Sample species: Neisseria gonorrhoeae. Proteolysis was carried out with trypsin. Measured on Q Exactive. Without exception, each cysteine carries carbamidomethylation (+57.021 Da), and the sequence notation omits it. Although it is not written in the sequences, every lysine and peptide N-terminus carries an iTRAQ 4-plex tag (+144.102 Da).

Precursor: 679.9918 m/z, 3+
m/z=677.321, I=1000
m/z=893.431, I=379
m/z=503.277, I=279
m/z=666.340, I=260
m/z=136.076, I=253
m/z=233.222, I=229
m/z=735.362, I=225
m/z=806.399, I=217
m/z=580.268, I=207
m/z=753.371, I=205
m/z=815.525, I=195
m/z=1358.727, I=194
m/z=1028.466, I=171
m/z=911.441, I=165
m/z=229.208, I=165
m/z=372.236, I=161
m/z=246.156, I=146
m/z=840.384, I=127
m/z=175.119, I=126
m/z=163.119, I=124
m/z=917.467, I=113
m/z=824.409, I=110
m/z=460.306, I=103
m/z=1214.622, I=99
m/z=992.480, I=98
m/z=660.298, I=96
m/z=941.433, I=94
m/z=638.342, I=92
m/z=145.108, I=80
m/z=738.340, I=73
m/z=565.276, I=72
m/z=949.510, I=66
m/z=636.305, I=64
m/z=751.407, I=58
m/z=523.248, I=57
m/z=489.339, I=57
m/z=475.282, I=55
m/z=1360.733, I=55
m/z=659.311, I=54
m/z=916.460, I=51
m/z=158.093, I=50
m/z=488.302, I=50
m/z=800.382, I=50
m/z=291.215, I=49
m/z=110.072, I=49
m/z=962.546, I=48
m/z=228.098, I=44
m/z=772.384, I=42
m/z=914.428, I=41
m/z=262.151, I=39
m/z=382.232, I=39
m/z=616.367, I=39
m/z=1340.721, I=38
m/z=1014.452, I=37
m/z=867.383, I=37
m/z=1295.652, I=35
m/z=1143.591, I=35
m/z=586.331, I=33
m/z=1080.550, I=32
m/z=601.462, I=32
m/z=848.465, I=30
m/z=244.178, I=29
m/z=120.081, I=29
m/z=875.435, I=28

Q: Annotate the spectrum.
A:
* 175.12 = y1
* 262.15 = y2
* 523.25 = y5
* 580.27 = y6
* 677.32 = y7
* 840.38 = y8
* 941.43 = y9
* 1028.47 = y10
* 244.18 = b1
* 372.24 = b2
* 503.28 = b3
* 666.34 = b4
* 753.37 = b5
* 824.41 = b6
* 911.44 = b7
* 158.09 = y1-17
* 659.31 = y7-18
* 660.30 = y7-17
* 735.36 = b5-18
* 806.40 = b6-18
* 893.43 = b7-18
* 475.28 = a3
* 638.34 = a4
* 136.08 = Y immonium
* 145.11 = cleaved tag

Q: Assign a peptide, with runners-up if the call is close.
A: VQMYSASVSTYPGSSSSR - 0.99

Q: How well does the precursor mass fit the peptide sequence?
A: The mass error is -2.9 ppm, as the calculated m/z is 679.9938.

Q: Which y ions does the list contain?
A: y1, y2, y5, y6, y7, y8, y9 and y10.

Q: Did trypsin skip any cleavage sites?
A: None.